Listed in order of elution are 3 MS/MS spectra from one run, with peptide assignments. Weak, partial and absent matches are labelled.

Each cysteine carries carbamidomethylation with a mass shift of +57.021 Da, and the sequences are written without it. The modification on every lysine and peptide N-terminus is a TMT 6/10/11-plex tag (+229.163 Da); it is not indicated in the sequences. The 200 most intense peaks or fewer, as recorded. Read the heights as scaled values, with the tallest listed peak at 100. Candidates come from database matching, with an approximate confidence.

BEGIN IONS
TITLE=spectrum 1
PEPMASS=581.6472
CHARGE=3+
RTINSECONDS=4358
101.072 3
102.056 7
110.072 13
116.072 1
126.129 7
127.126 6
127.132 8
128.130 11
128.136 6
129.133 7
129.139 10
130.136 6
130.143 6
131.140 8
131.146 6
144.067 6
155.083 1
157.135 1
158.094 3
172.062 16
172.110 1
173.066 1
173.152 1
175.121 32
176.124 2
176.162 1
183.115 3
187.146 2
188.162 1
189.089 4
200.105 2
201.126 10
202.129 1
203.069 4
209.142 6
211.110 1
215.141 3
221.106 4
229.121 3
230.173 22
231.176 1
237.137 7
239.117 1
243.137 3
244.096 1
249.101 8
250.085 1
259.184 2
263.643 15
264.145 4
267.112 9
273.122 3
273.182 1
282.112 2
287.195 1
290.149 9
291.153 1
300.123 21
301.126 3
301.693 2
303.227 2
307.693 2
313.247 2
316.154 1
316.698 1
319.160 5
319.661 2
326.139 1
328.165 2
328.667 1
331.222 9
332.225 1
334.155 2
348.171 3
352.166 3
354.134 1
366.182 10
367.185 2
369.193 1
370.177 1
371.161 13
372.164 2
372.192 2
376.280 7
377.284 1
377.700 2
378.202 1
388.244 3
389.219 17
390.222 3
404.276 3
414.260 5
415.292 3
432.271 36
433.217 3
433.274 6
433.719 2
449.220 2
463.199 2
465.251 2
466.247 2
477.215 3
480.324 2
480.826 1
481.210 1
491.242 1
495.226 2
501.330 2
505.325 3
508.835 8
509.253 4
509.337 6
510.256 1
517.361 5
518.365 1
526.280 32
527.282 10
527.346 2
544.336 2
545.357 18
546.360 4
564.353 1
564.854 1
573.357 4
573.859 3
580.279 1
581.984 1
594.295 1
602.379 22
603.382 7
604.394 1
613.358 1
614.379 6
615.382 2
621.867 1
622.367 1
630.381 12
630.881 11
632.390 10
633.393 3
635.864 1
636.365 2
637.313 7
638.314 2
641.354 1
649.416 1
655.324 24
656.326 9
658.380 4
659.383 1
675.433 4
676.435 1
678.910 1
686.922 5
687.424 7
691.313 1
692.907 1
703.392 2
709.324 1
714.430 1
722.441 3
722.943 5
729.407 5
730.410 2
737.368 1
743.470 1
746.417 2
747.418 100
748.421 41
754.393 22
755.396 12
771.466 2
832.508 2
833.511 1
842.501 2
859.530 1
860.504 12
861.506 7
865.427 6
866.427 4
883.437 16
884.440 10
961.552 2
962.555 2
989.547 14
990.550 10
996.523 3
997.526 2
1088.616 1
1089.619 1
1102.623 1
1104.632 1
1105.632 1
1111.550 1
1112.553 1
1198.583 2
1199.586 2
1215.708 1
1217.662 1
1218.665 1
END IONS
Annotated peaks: [(175.12, "y1 +R"), (290.15, "y2 +D"), (389.22, "y3 +V"), (526.28, "y4 +H"), (263.64, "y4++"), (655.32, "y5 +E"), (328.17, "y5++"), (754.39, "y6 +V"), (377.70, "y6++"), (883.44, "y7 +E"), (996.52, "y8 +I"), (1111.55, "y9 +D"), (1198.58, "y10 +S"), (331.22, "b1 +T"), (432.27, "b2 +T"), (545.36, "b3 +I"), (632.39, "b4 +S"), (747.42, "b5 +D"), (860.50, "b6 +I"), (989.55, "b7 +E"), (1088.62, "b8 +V"), (1217.66, "b9 +E"), (158.09, "y1-NH3"), (273.12, "y2-NH3"), (372.19, "y3-NH3"), (509.25, "y4-NH3"), (637.31, "y5-H2O"), (319.16, "y5-H2O++"), (737.37, "y6-NH3"), (865.43, "y7-H2O"), (433.22, "y7-H2O++"), (414.26, "b2-H2O"), (527.35, "b3-H2O"), (614.38, "b4-H2O"), (729.41, "b5-H2O"), (303.23, "a1"), (404.28, "a2"), (517.36, "a3"), (604.39, "a4"), (832.51, "a6"), (961.55, "a7"), (183.12, "internal IS-H2O"), (187.15, "internal TI-CO"), (201.13, "internal IS"), (203.07, "internal SD"), (209.14, "internal HV-CO"), (215.14, "internal TI"), (229.12, "internal DI"), (237.14, "internal HV"), (239.12, "internal EH-CO"), (243.14, "internal IE"), (249.10, "internal EH-H2O"), (267.11, "internal EH"), (316.15, "internal ISD"), (348.17, "internal VEH-H2O"), (352.17, "internal HVD"), (366.18, "internal VEH"), (465.25, "internal VEHV"), (481.21, "internal EHVD"), (495.23, "internal EVEH"), (102.06, "imm. E"), (110.07, "imm. H"), (230.17, "cleaved tag"), (126.13, "reporter ion"), (127.13, "reporter ion"), (127.13, "reporter ion"), (128.13, "reporter ion"), (128.14, "reporter ion"), (129.13, "reporter ion"), (129.14, "reporter ion"), (130.14, "reporter ion"), (130.14, "reporter ion"), (131.14, "reporter ion"), (131.15, "reporter ion"), (176.12, "y1 M+1"), (202.13, "internal IS M+1"), (231.18, "cleaved tag M+1"), (264.15, "y4++ M+1"), (291.15, "y2 M+1"), (319.66, "y5-H2O++ M+1"), (328.67, "y5++ M+1"), (332.23, "b1 M+1"), (367.19, "internal VEH M+1"), (378.20, "y6++ M+1"), (390.22, "y3 M+1"), (433.27, "b2 M+1"), (433.72, "y7-H2O++ M+1"), (510.26, "y4-NH3 M+1"), (518.37, "a3 M+1"), (527.28, "y4 M+1"), (546.36, "b3 M+1"), (615.38, "b4-H2O M+1"), (633.39, "b4 M+1"), (638.31, "y5-H2O M+1"), (656.33, "y5 M+1"), (730.41, "b5-H2O M+1"), (748.42, "b5 M+1"), (755.40, "y6 M+1"), (833.51, "a6 M+1"), (861.51, "b6 M+1"), (866.43, "y7-H2O M+1"), (884.44, "y7 M+1"), (962.56, "a7 M+1"), (990.55, "b7 M+1"), (997.53, "y8 M+1"), (1089.62, "b8 M+1"), (1112.55, "y9 M+1"), (1199.59, "y10 M+1"), (1218.67, "b9 M+1")]
Best candidate: TTISDIEVEHVDR (confidence 99%)
Bonds covered: 12 of 12
Source protein: Valine--tRNA ligase (valS, B8FVG4)
Residues whose order the peaks leave open: none

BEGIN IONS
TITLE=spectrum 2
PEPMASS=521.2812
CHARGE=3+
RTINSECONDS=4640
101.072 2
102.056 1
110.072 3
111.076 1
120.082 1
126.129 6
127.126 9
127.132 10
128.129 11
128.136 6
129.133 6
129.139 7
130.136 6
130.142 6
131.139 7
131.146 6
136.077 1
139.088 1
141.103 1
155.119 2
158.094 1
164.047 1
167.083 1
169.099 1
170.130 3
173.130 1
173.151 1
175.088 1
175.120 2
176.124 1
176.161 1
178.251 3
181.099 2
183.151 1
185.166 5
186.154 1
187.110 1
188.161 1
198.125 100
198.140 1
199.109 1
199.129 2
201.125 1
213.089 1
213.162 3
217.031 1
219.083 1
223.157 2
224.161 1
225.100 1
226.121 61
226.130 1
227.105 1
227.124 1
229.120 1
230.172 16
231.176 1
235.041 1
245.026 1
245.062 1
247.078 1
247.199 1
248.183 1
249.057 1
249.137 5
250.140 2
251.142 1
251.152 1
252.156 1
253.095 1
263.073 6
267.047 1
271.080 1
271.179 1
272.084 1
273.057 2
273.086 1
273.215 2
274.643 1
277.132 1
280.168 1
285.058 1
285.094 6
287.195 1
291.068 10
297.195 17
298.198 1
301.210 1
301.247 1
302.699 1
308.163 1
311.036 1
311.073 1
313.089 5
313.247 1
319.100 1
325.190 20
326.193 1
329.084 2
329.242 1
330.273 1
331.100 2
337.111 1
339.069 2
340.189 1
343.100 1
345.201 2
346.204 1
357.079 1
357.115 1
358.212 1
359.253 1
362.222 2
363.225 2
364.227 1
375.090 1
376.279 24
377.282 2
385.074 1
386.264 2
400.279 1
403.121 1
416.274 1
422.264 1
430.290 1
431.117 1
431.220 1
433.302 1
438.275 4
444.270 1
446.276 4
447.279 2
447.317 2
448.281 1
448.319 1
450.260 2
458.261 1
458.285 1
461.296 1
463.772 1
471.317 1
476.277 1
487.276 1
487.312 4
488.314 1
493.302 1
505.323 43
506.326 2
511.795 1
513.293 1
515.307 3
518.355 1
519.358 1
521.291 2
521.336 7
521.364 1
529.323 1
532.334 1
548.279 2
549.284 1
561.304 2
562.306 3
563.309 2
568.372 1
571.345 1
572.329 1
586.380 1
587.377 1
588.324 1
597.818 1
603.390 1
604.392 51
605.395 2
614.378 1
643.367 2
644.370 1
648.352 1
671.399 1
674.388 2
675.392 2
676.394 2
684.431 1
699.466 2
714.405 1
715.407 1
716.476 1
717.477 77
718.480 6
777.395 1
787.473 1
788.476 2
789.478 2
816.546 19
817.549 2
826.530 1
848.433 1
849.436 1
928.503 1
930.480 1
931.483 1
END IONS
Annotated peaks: -
Best candidate: no reliable match

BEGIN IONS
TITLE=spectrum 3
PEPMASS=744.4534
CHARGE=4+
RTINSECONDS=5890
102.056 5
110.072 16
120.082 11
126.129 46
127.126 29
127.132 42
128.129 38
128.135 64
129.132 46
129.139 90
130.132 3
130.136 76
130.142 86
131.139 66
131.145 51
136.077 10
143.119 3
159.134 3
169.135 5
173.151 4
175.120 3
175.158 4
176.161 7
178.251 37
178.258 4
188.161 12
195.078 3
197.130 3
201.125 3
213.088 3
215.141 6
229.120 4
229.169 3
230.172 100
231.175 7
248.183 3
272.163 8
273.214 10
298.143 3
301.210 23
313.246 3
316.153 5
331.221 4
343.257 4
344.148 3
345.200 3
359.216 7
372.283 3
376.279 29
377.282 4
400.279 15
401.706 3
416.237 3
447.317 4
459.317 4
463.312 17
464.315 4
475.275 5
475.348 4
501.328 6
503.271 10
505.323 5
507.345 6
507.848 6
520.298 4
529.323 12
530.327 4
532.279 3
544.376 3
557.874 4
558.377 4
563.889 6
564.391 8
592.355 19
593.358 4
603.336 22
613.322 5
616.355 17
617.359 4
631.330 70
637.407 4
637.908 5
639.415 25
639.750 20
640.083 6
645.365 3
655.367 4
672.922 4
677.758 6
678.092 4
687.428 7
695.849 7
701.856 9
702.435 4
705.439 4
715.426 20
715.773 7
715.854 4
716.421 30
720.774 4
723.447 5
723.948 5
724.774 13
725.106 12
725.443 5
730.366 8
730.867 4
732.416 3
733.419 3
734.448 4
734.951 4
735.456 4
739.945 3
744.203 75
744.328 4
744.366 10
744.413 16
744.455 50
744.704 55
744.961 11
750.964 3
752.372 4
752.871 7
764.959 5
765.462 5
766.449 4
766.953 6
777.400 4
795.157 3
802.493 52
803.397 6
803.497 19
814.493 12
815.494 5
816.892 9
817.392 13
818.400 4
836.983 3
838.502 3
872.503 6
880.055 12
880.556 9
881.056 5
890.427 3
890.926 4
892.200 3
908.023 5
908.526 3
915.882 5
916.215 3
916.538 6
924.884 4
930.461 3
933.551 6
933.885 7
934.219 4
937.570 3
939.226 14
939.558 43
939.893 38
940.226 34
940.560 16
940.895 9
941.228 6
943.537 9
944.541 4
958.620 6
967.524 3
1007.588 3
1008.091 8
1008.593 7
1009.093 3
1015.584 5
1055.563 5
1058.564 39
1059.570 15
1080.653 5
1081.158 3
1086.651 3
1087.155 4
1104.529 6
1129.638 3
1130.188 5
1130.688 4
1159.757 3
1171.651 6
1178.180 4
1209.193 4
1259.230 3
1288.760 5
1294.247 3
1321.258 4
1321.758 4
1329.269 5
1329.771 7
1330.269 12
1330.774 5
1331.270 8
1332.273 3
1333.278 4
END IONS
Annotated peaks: [(376.28, "y1 +K"), (463.31, "y2 +S"), (592.36, "y3 +E"), (705.44, "y4 +I"), (802.49, "y5 +P"), (1159.76, "y6 +K"), (672.92, "y8++ +NA"), (723.45, "y9++ +T"), (958.62, "y11++ +IK"), (639.42, "y11+++"), (677.76, "y12+++ +D"), (1080.65, "y13++ +E"), (720.77, "y13+++"), (1130.19, "y14++ +V"), (301.21, "b1 +A"), (400.28, "b2 +V"), (529.32, "b3 +E"), (616.36, "b4 +S"), (715.43, "b5 +V"), (814.49, "b6 +V"), (943.54, "b7 +E"), (1058.56, "b8 +D"), (1171.65, "b9 +I"), (764.96, "b10++ +K"), (872.50, "b12++ +TN"), (908.02, "b13++ +A"), (1086.65, "b14++ +K"), (724.77, "b14+++"), (687.43, "y4-H2O"), (273.21, "a1"), (372.28, "a2"), (501.33, "a3"), (739.95, "p-NH3++++"), (744.20, "p++++"), (298.14, "internal VES-H2O"), (316.15, "internal VES"), (344.15, "internal VED"), (102.06, "imm. E"), (230.17, "cleaved tag"), (126.13, "reporter ion"), (127.13, "reporter ion"), (127.13, "reporter ion"), (128.13, "reporter ion"), (128.14, "reporter ion"), (129.13, "reporter ion"), (129.14, "reporter ion"), (130.13, "reporter ion"), (130.14, "reporter ion"), (130.14, "reporter ion"), (131.14, "reporter ion"), (131.15, "reporter ion"), (231.18, "cleaved tag M+1"), (377.28, "y1 M+1"), (464.32, "y2 M+1"), (530.33, "b3 M+1"), (593.36, "y3 M+1"), (617.36, "b4 M+1"), (639.75, "y11+++ M+1"), (640.08, "y11+++ M+2"), (678.09, "y12+++ M+1"), (723.95, "y9++ M+1"), (725.11, "b14+++ M+1"), (725.44, "b14+++ M+2"), (765.46, "b10++ M+1"), (803.50, "y5 M+1"), (815.49, "b6 M+1"), (908.53, "b13++ M+1"), (944.54, "b7 M+1"), (1059.57, "b8 M+1"), (1081.16, "y13++ M+1"), (1087.16, "b14++ M+1"), (1130.69, "y14++ M+1")]
Best candidate: AVESVVEDIKTNAKPIESK isolated at M+1 (confidence 99%)
Bonds covered: 18 of 18
Source protein: Chaperonin GroEL (groEL, B8FNT7)
Residues whose order the peaks leave open: none

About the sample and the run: Sample source (organism): Desulfitobacterium hafniense DCB-2. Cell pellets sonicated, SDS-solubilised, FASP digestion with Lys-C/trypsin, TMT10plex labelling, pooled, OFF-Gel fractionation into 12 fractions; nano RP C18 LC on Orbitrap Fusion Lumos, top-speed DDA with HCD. Sample conditions: strain: DCB-2; material: cells; extract: OFF-Gel peptide fraction; fraction: 01. The proteins were cleaved with trypsin. Recorded with HCD fragmentation (instrument: Orbitrap Fusion Lumos).